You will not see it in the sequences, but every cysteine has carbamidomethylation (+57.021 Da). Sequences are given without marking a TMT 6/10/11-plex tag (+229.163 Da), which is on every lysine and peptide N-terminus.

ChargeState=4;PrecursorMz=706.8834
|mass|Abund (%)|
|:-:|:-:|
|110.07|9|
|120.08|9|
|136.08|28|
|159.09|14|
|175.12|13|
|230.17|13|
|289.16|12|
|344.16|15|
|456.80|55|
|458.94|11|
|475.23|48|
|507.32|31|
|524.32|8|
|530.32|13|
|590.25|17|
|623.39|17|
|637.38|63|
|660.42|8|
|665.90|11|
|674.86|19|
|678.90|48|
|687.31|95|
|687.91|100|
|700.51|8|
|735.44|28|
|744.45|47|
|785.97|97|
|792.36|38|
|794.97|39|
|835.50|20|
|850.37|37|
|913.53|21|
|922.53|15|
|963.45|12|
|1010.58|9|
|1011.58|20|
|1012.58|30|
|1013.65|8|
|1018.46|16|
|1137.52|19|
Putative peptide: LKPDTPYTITVSSLYPDGEGGR [99%]
PTMs: only the fixed ones; Molecular formula: C121[13C]8H204N28[15N]2O40; Precursor error: -0.5 ppm; Explained intensity: 77%; Protein: Collagen type XII alpha 1 chain (COL12A1, A0ABI7XGY5); Stretches of unproven order: L1-K2, P3-D4, P6-Y7, G18-E19
Identified fragments:
m/z 136.08: imm. Y
m/z 175.12: y1
m/z 230.17: intact tag
m/z 289.16: y3
m/z 344.16: y7^2
m/z 456.80: b4^2
m/z 475.23: y5
m/z 507.32: b5^2
m/z 590.25: y6
m/z 637.38: b7^2
m/z 678.90: b8-18^2
m/z 687.31: y7
m/z 687.91: b8^2
m/z 700.51: b2
m/z 735.44: b9-18^2
m/z 744.45: b9^2
m/z 785.97: b10-18^2
m/z 794.97: b10^2
m/z 835.50: b11-18^2
m/z 850.37: y8
m/z 922.53: b13-18^2
m/z 963.45: y9
m/z 1013.65: b5
m/z 1137.52: y11

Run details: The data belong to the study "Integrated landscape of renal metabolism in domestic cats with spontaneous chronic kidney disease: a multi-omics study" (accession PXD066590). organism=Felis catus. The sample: material: kidney medulla. Protease for the digest: trypsin. Instrument: Orbitrap Fusion Lumos.